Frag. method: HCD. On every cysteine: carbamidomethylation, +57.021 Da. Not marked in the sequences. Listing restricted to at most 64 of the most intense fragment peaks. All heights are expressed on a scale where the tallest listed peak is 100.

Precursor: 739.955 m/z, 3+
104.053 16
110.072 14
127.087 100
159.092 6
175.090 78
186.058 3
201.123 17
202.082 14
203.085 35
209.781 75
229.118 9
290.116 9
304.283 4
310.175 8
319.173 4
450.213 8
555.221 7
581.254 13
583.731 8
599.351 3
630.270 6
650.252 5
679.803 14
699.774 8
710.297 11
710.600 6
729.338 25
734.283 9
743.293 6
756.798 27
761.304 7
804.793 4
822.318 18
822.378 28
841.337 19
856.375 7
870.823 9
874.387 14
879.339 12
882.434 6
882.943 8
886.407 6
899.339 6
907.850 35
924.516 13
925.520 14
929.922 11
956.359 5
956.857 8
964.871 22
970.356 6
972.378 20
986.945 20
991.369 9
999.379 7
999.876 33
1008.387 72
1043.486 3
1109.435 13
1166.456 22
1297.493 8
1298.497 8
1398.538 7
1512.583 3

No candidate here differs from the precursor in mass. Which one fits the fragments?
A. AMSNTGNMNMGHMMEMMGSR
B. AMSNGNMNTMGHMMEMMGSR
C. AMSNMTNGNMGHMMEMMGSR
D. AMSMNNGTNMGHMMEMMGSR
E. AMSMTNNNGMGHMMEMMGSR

The answer is B, AMSNGNMNTMGHMMEMMGSR.

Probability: 99%
Fragment matches:
M immonium: 104.053
H immonium: 110.072
a2: 175.090
internal-SN: 202.082
b2: 203.085
b3: 290.116
y3: 319.173
y4: 450.213
y9++: 555.221
y5: 581.254
y10++: 583.731
y12++: 699.774
y6: 710.297
p-NH3+++: 734.283
y13++: 756.798
y14++: 822.318
y7: 841.337
y15-NH3++: 870.823
y15++: 879.339
y16-NH3++: 899.339
y16++: 907.850
y17-NH3++: 956.359
y17-NH3++ isotope: 956.857
y17++: 964.871
y8: 972.378
y18-H2O++: 999.379
y18-NH3++: 999.876
y18++: 1008.387
y10: 1166.456
y11: 1297.493
y11 isotope: 1298.497
y12: 1398.538
y13: 1512.583